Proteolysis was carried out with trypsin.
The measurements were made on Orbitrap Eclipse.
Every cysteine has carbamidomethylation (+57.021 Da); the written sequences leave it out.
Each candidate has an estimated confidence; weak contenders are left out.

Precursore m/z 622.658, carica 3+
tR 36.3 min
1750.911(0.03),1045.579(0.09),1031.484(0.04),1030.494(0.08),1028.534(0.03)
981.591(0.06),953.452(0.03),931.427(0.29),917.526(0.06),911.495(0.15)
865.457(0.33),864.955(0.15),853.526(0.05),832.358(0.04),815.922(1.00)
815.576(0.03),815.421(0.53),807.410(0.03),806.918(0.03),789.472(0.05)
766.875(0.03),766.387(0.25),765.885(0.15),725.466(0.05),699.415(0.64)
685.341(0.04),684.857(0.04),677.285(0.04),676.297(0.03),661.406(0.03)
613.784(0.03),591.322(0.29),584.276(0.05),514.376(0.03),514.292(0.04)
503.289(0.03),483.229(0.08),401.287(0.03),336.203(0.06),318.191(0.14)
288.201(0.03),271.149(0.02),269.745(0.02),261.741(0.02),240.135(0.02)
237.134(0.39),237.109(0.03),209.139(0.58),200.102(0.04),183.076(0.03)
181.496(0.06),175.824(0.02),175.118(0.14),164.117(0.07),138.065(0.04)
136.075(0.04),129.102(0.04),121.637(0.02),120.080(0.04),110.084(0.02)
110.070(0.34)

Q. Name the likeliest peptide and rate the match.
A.
1. HVVYADNRPDPVGASLR: high, 99%

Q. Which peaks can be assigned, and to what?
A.
mz,ion
815.922,y15++ isotope
699.415,y7
209.139,a2
815.421,y15++
237.134,b2
110.070,imm H
591.322,y11++
766.387,y14++ isotope
765.885,y14++
911.495,y9
864.955,y16++
175.118,y1
318.191,b3-H2O
483.229,internal-DNRP
336.203,b3
584.276,b10++
136.075,imm Y
288.201,y2
503.289,y5
271.149,internal-NR

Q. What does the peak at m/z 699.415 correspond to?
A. The signal at m/z 699.415 is annotated y7: the last 7 residues (PVGASLR), charge 1+.

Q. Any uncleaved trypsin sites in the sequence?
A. It has none.

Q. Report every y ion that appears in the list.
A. y1, y2, y5, y7, y9, y11, y14, y15 and y16.

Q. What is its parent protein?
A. DEAD/DEAH box helicase domain-containing protein (TGME49_203220, S8F605), residues 278 to 294.